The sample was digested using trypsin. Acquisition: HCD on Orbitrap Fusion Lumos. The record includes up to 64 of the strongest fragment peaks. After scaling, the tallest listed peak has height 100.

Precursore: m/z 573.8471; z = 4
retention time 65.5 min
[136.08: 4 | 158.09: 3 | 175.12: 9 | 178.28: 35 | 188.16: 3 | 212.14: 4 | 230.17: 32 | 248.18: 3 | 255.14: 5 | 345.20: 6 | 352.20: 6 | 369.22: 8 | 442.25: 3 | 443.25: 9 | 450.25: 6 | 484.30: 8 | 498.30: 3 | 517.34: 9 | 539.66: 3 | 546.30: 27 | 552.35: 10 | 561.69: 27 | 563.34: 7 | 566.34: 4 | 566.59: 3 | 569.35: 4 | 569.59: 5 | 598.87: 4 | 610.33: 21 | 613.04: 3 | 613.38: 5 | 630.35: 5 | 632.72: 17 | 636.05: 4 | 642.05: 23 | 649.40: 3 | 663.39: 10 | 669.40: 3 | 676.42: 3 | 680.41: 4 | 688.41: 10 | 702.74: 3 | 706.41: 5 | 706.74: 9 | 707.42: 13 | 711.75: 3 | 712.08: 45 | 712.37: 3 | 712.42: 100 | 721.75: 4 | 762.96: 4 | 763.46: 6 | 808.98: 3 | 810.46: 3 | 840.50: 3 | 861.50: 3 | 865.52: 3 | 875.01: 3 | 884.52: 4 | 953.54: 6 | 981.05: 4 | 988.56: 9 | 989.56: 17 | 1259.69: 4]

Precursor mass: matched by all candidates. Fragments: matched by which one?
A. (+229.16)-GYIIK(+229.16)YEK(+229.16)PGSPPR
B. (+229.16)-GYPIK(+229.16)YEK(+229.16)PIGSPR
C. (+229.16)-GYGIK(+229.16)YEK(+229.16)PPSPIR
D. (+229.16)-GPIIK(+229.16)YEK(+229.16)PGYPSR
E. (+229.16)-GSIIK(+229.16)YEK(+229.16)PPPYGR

Candidate A.

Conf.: very high
Interpreted peaks:
immonium Y 136.08
y1-NH3 158.09
y1 175.12
tag ion 230.17
y2-NH3 255.14
y3-NH3 352.20
y3 369.22
b2 450.25
y7²⁺ 484.30
b5²⁺ 517.34
y10³⁺ 539.66
b8³⁺ 561.69
b3 563.34
precursor-H2O⁴⁺ 569.35
precursor-NH3⁴⁺ 569.59
b6²⁺ 598.87
y6 610.33
b10³⁺ 613.04
b10³⁺+i 613.38
y9²⁺ 630.35
b11³⁺ 642.05
b7²⁺ 663.39
y13³⁺ 669.40
b4 676.42
y10²⁺ 808.98
y11²⁺ 865.52
y9 1259.69